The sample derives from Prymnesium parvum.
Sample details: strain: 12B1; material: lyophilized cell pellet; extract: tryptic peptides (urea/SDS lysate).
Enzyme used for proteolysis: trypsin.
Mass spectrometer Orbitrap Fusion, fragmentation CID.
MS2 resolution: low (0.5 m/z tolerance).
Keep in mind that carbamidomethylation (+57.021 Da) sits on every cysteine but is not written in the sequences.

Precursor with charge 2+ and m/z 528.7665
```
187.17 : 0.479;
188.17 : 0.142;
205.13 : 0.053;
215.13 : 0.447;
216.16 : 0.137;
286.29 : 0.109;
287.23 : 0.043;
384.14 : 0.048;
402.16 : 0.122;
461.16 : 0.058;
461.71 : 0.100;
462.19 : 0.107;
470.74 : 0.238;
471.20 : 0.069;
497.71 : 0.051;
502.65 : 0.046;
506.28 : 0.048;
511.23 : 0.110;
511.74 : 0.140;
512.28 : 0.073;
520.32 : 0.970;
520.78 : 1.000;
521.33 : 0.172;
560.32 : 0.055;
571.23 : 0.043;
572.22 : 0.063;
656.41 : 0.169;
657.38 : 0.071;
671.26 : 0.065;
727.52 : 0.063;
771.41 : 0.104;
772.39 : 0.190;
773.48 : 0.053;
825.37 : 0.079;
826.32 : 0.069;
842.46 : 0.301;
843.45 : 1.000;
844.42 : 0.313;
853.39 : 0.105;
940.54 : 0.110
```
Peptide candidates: {"TLATVHDNSV": "fairly high"}
Calculated mass: 1055.5247 Da
Precursor mass error: -5.9 ppm
Matched intensity: 21%
Bonds covered: 4 of 9
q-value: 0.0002
Taxon: Prymnesium parvum
Order not fixed by the main ion series: T1-L2, T4-V5, H6-N8, S9-V10
Peaks accounted for:
mz,ion
205.13,y2
571.23,y5
771.41,y7
842.46,y8
215.13,b2
286.29,b3
825.37,y8-NH3
187.17,a2